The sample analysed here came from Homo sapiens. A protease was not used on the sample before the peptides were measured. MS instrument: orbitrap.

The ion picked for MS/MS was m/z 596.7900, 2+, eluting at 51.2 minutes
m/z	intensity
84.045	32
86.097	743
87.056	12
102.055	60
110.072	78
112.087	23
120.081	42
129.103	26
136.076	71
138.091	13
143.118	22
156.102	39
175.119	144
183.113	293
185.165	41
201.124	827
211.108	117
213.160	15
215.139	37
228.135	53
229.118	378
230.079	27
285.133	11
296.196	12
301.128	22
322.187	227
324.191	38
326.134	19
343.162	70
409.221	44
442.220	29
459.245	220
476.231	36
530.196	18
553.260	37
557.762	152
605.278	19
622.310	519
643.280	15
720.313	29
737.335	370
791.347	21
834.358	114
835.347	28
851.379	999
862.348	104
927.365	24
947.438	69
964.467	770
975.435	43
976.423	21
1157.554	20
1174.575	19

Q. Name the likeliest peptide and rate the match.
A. {"EVINDYHFR": "firm, 99%"}

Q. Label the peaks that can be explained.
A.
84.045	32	immonium E-H2O
86.097	743	immonium L/I
87.056	12	immonium N
102.055	60	a1
110.072	78	immonium H
112.087	23	immonium R-NH3
120.081	42	immonium F
129.103	26	?
136.076	71	immonium Y
138.091	13	?
143.118	22	?
156.102	39	?
175.119	144	y1
183.113	293	?
185.165	41	VI-CO internal
201.124	827	a2
211.108	117	b2-H2O
213.160	15	VI internal
215.139	37	?
228.135	53	IN internal
229.118	378	b2
230.079	27	ND internal
285.133	11	HF internal
296.196	12	?
301.128	22	YH internal
322.187	227	y2
324.191	38	b3-H2O
326.134	19	?
343.162	70	IND internal
409.221	44	?
442.220	29	y3-NH3
459.245	220	y3
476.231	36	?
530.196	18	NDYH internal
553.260	37	b5-H2O
557.762	152	?
605.278	19	y4-NH3
622.310	519	y4
643.280	15	?
720.313	29	y5-NH3
737.335	370	y5
791.347	21	?
834.358	114	y6-NH3
835.347	28	?
851.379	999	y6
862.348	104	?
927.365	24	?
947.438	69	y7-NH3
964.467	770	y7
975.435	43	?
976.423	21	?
1157.554	20	?
1174.575	19	?

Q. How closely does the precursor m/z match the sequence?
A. The calculated value is m/z 596.7909, and the resulting error is -1.5 ppm.

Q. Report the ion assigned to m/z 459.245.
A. Assignment for m/z 459.245: y3, i.e. the last 3 residues (HFR), charge 1+.